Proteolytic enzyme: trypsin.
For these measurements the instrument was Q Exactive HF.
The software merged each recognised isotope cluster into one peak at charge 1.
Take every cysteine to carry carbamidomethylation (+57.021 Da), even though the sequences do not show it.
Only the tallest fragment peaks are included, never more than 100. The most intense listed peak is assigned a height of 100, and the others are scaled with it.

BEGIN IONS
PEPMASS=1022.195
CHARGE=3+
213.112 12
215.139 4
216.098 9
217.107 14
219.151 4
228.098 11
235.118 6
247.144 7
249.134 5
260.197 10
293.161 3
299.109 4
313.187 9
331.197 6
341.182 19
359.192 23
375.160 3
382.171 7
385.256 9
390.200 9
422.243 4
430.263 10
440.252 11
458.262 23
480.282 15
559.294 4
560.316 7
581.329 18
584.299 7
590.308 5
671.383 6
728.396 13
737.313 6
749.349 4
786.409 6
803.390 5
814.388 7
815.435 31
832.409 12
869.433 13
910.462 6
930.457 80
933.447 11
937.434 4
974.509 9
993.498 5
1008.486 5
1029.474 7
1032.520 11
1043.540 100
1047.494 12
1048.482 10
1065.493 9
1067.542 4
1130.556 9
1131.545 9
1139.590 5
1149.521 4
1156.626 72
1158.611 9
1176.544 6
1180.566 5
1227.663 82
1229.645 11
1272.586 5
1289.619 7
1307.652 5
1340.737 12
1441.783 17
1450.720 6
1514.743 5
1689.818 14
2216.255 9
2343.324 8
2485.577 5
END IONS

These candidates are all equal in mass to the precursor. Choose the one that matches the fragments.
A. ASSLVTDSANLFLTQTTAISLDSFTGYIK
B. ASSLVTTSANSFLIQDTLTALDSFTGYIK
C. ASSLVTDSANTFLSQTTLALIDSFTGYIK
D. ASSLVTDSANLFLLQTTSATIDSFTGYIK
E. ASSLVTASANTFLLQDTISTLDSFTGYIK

Candidate C.

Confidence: very high
Assigned peaks:
215.14,internal TL
216.10,internal NT
228.10,b3-H2O
260.20,y2
331.20,a4
341.18,b4-H2O
359.19,b4
430.26,a5
440.25,b5-H2O
458.26,b5
480.28,y4
581.33,y5
728.40,y6
814.39,b9-H2O
815.44,y7
832.41,b9
930.46,y8
1029.47,b11-H2O
1043.54,y9
1047.49,b11
1139.59,y10-NH3
1156.63,y10
1176.54,b12-H2O
1227.66,y11
1307.65,b13
1340.74,y12
1441.78,y13